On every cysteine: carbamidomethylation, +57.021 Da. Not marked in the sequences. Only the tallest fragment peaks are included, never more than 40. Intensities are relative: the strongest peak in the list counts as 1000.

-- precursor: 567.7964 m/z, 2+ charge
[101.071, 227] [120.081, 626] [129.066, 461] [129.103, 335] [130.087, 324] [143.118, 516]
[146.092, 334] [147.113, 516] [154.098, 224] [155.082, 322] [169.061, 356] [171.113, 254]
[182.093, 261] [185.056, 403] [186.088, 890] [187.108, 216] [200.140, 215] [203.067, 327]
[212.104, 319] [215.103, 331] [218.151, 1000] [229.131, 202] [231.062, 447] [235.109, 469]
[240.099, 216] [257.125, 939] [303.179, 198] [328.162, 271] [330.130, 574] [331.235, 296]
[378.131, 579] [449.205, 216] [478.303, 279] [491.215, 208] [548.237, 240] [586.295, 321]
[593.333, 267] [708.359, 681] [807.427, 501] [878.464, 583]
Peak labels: 147.11 (y1 +K) | 218.15 (y2 +A) | 331.24 (y3 +I) | 478.30 (y4 +F) | 593.33 (y5 +D) | 708.36 (y6 +D) | 807.43 (y7 +V) | 878.46 (y8 +A) | 129.07 (b2 +AG) | 257.13 (b3 +Q) | 328.16 (b4 +A) | 129.10 (y1-18) | 130.09 (y1-17) | 200.14 (y2-18) | 240.10 (b3-17) | 101.07 (a2) | 229.13 (a3) | 143.12 (AV-28 internal) | 171.11 (AV internal) | 186.09 (GQ internal) | 187.11 (VD-28 internal) | 203.07 (DD-28 internal) | 215.10 (VD internal) | 231.06 (DD internal) | 330.13 (VDD internal) | 378.13 (DDF internal) | 491.22 (DDFI internal) | 120.08 (imm F)
Best match: AGQAVDDFIAK
Conf.: 99%
Molecular formula: C50H79N13O17
Theoretical neutral mass: 1133.5717 Da
Backbone bonds with an ion: 9 of 10
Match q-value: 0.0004
Source protein: 6-phosphogluconate dehydrogenase, decarboxylating (MGAL_10B021916, A0A8B6H4C2)
Protein's organism: Mytilus galloprovincialis
Observed mass: 1133.578 Da

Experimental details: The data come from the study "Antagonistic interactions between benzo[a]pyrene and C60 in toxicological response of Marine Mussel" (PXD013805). Sample from Mytilus galloprovincialis. Digestive gland homogenised in RIPA buffer; 100 µg protein digested by FASP with trypsin, STAGE-tip cleanup; nano RSLC separation, positive ESI on Orbitrap Velos Pro, data-dependent top-10 CID, label-free. Sample details: material: digestive gland. enzyme=trypsin. The instrument in this experiment was LTQ Orbitrap Velos.